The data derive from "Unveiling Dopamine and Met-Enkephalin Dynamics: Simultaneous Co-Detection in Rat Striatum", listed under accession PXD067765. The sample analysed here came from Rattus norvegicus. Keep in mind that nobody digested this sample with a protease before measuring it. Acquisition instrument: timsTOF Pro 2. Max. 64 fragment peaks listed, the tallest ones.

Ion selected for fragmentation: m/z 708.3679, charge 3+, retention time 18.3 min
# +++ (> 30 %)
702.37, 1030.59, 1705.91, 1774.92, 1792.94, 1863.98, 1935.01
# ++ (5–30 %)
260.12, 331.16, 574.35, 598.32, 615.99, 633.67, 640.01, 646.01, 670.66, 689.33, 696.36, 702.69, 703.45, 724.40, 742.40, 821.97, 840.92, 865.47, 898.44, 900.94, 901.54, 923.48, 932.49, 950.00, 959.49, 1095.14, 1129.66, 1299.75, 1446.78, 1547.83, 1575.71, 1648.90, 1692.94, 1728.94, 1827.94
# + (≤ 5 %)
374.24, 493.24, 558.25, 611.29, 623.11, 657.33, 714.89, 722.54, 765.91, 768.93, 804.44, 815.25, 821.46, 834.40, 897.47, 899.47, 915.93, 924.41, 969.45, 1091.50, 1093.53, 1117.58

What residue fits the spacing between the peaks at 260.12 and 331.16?
The peaks are 71.04 apart, matching alanine (A) with residue mass 71.04.

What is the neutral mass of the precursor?
2122.082 Da; that is (m/z − 1.00728) times 3.

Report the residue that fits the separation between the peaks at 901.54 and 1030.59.
gap=129.05; residue=glutamate (E); residue mass=129.04

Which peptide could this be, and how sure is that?
1. STAASGTTM[+15.9949]GLVEQAKSLLNK	99%

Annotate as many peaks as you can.
374.24 → y3
574.35 → y5
901.54 → y8
1030.59 → y9
1129.66 → y10
1299.75 → y12
1446.78 → y13
1547.83 → y14
1648.90 → y15
1705.91 → y16
1792.94 → y17
1863.98 → y18
932.49 → y18^2
1935.01 → y19
260.12 → b3
331.16 → b4
1093.53 → b12
714.89 → y13-H2O^2
765.91 → y14-NH3^2
1728.94 → y17-CH4SO
1774.92 → y17-H2O
959.49 → y19-NH3^2
558.25 → b7-H2O
923.48 → b19-NH3^2
702.37 → p-H2O^3
702.69 → p-NH3^3

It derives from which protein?
Calcium/calmodulin-dependent protein kinase type II subunit beta (Camk2b, P08413), residues 327 to 347.